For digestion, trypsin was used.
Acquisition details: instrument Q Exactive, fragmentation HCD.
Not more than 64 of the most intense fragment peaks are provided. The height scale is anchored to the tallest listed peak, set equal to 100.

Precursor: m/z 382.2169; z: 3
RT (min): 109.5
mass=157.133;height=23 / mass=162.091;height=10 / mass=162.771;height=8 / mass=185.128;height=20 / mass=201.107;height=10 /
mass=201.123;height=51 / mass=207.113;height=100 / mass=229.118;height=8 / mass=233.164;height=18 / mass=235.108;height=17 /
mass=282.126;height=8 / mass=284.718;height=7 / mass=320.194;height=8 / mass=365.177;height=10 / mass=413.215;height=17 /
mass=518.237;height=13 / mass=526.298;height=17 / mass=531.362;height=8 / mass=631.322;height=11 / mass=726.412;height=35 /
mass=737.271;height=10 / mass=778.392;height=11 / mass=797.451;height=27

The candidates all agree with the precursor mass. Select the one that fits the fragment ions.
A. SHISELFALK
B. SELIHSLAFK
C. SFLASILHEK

SFLASILHEK, listed as C.

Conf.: high, 99%
Matched peaks: 413.215 (y3) | 207.113 (y3^2) | 526.298 (y4) | 320.194 (y5^2) | 726.412 (y6) | 797.451 (y7) | 235.108 (b2) | 157.133 (int LA-CO) | 185.128 (int LA) | 201.123 (int SI)